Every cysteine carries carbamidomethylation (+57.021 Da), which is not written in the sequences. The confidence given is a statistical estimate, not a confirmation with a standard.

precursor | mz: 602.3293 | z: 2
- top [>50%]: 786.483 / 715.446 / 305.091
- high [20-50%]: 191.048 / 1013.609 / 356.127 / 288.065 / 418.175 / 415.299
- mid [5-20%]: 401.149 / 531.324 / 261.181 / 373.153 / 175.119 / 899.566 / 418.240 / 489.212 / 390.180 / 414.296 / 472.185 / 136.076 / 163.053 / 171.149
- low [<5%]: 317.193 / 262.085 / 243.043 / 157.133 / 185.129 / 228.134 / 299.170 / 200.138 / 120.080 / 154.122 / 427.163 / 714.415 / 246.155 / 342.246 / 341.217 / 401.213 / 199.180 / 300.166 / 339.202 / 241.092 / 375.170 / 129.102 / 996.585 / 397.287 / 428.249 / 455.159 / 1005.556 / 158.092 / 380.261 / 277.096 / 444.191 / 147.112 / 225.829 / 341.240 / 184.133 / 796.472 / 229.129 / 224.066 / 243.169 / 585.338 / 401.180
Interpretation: [Carbamyl]-M[Oxidation]NLAIALTAAR 90%
Modifications: carbamylation on the N-terminus and oxidation on M1; Chemical formula: C50H90N16O16S; Calculated monoisotopic mass: 1202.6441 Da; Precursor error: -0.1 ppm; Explained intensity: 76%; Bonds covered: 9 of 10; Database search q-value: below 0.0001; Protein match: Glycerol-3-phosphate dehydrogenase, mitochondrial (Gpd2, Q64521); Species: Mus musculus; Precursor neutral mass: 1202.644 Da
Ions assigned: 157.133 is int LA-CO, 158.092 is y(1)-NH3, 163.053 is a(1), 175.119 is y(1), 185.129 is int LA, 191.048 is b(1), 200.138 is int NL-CO, 228.134 is int NL, 229.129 is y(2)-NH3, 241.092 is b(2)-CH4SO, 246.155 is y(2), 277.096 is a(2), 288.065 is b(2)-NH3, 299.170 is int NLA, 300.166 is y(3)-NH3, 305.091 is b(2), 317.193 is y(3), 390.180 is a(3), 401.149 is b(3)-NH3, 401.213 is y(4)-NH3, 418.175 is b(3), 418.240 is y(4), 472.185 is b(4)-NH3, 489.212 is b(4), 531.324 is y(5), 585.338 is y(6)-NH3, 715.446 is y(7), 786.483 is y(8), 899.566 is y(9), 996.585 is y(10)-NH3, 1013.609 is y(10)

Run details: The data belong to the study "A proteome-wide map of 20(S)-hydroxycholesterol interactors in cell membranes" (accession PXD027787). Source species: Mus musculus. The protease used was trypsin. These are HCD spectra.